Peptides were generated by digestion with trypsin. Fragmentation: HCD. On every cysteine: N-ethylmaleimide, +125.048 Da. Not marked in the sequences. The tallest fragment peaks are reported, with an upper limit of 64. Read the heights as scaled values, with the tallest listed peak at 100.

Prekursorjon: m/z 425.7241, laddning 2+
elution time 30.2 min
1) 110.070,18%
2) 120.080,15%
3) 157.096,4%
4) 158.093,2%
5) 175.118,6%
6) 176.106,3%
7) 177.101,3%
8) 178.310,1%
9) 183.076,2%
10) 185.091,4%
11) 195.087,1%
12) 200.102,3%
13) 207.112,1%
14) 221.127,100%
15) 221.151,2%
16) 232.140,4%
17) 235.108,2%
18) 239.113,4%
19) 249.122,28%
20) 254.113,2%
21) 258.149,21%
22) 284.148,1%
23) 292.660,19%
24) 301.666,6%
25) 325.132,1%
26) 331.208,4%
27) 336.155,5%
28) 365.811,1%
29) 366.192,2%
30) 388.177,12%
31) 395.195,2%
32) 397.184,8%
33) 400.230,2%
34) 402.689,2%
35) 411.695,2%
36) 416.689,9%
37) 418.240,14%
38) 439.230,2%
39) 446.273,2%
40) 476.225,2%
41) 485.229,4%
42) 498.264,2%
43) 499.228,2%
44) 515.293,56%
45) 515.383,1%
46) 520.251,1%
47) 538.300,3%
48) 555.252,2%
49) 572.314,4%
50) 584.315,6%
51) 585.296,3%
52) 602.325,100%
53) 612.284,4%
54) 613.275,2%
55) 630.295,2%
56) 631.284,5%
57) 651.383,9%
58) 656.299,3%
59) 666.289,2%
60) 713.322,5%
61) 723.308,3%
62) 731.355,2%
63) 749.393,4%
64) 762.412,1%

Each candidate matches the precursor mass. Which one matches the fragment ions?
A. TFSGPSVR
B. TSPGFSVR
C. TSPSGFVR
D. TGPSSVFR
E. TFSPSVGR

Option E.

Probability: 99%
Peak identities: y1 175.12, y2 232.14, y3 331.21, y4 418.24, y5 515.29, y5^2 258.15, y6 602.33, y6^2 301.67, y7 749.39, b2 249.12, b3 336.16, y1-NH3 158.09, y4-H2O 400.23, y5-NH3 498.26, y6-H2O 584.32, y6-NH3 585.30, y6-H2O^2 292.66, y7-H2O^2 366.19, a2 221.13, internal-VG 157.10, internal-SP 185.09, internal-FS-CO 207.11, internal-FS 235.11, immonium F 120.08